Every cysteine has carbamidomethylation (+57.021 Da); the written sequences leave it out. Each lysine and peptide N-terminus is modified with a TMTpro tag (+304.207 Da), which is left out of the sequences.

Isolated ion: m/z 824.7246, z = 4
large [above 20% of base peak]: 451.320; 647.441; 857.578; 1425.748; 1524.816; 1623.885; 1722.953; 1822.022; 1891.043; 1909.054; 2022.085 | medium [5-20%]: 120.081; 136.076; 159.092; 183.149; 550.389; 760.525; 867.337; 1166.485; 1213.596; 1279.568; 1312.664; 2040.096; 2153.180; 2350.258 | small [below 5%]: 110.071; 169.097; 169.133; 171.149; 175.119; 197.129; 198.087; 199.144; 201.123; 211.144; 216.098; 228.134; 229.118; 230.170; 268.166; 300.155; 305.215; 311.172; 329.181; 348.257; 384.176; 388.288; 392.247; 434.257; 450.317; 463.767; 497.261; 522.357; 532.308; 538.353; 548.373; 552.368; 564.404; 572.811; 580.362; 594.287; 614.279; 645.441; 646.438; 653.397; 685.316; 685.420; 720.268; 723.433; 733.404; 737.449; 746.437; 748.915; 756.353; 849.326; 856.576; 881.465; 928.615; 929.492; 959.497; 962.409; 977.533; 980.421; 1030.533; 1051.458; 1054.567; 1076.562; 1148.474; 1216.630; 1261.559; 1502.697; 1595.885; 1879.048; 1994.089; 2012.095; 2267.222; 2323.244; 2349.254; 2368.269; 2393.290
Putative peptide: ECPPGRPDVLVVVVSMLNTAPLPVK
Confidence: 99%
Other contenders: none found
PTMs: only the fixed ones; Chemical formula: C136[13C]14H253N33[15N]4O40S2; Monoisotopic mass: 3294.8693 Da; Matched intensity: 78%; Backbone bonds with an ion: 19 of 24; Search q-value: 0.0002; Observed mass: 3294.869 Da; Order not shown by the fragments: P3-D8
Peak assignments:
451.320	y1
550.389	y2
647.441	y3
760.525	y4
857.578	y5
928.615	y6
434.257	b1
594.287	b2
1213.596	b8
1312.664	b9
1425.748	b10
1524.816	b11
1623.885	b12
1722.953	b13
1822.022	b14
1909.054	b15
2040.096	b16
2153.180	b17
2267.222	b18
2368.269	b19
685.420	y10-H2O^2
1891.043	b15-H2O
2022.085	b16-H2O
2350.258	b19-H2O
1595.885	a12
2012.095	a16
169.097	int. AP
169.133	int. PV-CO
171.149	int. VV-CO
183.149	int. PL-CO
197.129	int. PV
198.087	int. NT-H2O
199.144	int. VV
211.144	int. PL
216.098	int. NT
228.134	int. LN
311.172	int. LNT-H2O
329.181	int. LNT
305.215	intact tag
Probable second peptide in the scan: VIDNPTEALSVAVEEGLAWR (3+, m/z 825.11): y1 175.119, b4 746.437, y8 959.497, y9 1030.533, y11 1216.630

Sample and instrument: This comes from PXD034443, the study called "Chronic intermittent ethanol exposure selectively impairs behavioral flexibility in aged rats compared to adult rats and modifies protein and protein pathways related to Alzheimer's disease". Sample species: Rattus norvegicus. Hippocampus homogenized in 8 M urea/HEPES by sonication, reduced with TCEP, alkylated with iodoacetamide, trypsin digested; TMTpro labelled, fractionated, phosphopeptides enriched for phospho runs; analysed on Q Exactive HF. The sample: material: hippocampus; time: young adult (8 weeks old at start); tmt mix: ethanol gavage and water gavage rats; fraction: 23. The proteins underwent trypsin digestion. Instrument used: Q Exactive HF.